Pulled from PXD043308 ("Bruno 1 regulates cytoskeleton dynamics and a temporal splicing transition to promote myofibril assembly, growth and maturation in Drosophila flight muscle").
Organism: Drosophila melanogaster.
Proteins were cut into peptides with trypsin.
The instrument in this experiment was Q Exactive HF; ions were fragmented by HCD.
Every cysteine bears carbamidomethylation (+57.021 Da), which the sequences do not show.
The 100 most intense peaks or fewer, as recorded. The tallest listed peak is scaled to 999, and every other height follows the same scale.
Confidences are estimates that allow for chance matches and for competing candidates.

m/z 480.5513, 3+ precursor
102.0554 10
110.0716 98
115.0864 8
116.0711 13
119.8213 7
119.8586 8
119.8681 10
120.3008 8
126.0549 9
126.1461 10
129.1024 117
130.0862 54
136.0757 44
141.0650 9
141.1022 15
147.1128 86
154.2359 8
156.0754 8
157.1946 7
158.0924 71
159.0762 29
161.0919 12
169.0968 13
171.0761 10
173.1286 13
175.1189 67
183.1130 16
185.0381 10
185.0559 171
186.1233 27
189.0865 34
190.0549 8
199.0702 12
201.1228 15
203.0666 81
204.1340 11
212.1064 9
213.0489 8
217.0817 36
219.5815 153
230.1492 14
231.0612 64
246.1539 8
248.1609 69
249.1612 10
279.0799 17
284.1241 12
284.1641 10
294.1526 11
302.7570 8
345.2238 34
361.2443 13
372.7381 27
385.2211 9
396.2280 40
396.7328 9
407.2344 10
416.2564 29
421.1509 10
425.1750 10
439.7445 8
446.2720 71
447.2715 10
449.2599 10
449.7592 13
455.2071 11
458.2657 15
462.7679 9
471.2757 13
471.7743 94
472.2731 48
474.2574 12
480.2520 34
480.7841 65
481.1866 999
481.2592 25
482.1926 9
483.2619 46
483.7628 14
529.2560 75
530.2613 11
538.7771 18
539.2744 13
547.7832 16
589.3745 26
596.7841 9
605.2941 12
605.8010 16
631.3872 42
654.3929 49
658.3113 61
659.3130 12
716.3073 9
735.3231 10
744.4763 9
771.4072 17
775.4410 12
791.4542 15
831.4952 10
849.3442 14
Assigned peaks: y1 = 147.11; y2 = 248.16; y3 = 361.24; y6 = 654.39; y7 = 791.45; y7^2+ = 396.23; y8^2+ = 439.74; y9^2+ = 483.26; y10^2+ = 547.78; y11^2+ = 605.29; b2 = 231.06; y1-18 = 129.10; y1-17 = 130.09; y2-18 = 230.15; y2-17^2+ = 116.07; y9-18^2+ = 474.26; y10-18^2+ = 538.78; y11-17^2+ = 596.78; b2-18 = 213.05; a2 = 203.07; imm(E) = 102.06; imm(H) = 110.07; y7^2+ isotope = 396.73; y9^2+ isotope = 483.76; y10-18^2+ isotope = 539.27; y11^2+ isotope = 605.80
Best candidate: DDDESSHGVHITK, probability 99%
Chemical formula: C58H90N18O25
Calculated mass: 1438.6325 Da
Mass error: -0.3 ppm
Matched intensity: 24%
Cleavages seen: 9 of 12
Protein match: Aspartyl beta-hydroxylase, isoform L (Asph, A0A0B4KFS5)
Position in protein: 18-30
Taxon: Drosophila melanogaster